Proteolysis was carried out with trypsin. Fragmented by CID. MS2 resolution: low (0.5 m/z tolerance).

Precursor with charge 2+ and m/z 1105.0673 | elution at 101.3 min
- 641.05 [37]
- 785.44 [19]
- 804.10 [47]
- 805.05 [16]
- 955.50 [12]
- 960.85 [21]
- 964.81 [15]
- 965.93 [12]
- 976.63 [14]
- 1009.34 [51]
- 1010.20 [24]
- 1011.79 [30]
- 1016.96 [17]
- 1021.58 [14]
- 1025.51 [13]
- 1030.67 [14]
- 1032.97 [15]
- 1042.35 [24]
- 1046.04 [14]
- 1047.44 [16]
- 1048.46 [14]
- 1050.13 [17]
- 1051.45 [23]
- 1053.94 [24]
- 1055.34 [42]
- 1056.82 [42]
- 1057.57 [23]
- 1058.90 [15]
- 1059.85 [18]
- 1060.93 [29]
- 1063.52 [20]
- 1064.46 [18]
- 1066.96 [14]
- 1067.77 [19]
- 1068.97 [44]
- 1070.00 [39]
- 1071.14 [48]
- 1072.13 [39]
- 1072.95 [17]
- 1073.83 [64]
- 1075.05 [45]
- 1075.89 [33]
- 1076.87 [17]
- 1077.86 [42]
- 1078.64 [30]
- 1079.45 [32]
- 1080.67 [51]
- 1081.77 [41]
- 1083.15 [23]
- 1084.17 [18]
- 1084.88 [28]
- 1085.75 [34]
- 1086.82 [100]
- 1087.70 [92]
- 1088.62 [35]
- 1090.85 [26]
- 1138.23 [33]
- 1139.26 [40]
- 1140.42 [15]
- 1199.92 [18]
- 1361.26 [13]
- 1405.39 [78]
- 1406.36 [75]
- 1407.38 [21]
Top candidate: [Gln->pyro-Glu]-QSIAEEYPGLEPVLDDLLPK (prob. 60%)
Neutral mass: 2208.120 Da
Ion assignments:
- b6, 641.05
- b7, 804.10
- b7 13C, 805.05
- y9, 1009.34
- y9 13C, 1010.20
- b10, 1071.14
- b10 13C, 1072.13
- y10, 1138.23
- y13, 1405.39
- y13 13C, 1406.36